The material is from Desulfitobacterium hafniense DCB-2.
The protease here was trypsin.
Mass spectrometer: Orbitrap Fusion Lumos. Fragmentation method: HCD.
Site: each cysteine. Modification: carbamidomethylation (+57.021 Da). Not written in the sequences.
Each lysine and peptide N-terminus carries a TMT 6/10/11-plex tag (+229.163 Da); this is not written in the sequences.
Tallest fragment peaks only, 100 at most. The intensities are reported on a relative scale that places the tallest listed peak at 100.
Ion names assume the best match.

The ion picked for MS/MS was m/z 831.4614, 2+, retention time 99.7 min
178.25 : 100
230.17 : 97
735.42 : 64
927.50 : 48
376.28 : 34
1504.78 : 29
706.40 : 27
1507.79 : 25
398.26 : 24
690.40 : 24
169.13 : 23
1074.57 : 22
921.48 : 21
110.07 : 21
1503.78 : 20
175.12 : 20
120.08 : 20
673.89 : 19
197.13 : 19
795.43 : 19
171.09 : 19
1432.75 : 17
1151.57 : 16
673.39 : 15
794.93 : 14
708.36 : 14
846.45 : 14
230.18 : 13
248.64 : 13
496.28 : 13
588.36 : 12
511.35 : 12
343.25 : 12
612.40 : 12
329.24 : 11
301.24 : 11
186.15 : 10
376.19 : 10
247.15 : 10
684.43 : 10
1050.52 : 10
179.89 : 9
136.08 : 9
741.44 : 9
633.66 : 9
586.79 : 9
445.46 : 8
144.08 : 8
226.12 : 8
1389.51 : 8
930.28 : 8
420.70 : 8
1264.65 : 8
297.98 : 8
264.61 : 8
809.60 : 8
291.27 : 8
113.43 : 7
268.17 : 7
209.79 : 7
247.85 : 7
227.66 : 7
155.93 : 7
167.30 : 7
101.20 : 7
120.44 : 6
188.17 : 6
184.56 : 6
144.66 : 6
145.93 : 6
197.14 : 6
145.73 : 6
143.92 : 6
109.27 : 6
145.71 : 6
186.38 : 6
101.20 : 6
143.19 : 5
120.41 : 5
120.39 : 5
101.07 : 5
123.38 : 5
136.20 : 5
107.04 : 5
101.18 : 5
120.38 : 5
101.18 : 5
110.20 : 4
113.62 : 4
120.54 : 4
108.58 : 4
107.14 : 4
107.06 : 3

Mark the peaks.
175.12: y1; 376.19: y4; 588.36: y6; 735.42: y7; 921.48: y9; 1050.52: y10; 1151.57: y11; 1264.65: y12; 398.26: b2; 511.35: b3; 612.40: b4; 741.44: b5; 927.50: b7; 1074.57: b8; 120.08: F immonium; 230.17: cleaved tag

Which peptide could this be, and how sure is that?
PALTEADFVISGGR (confidence 0.99)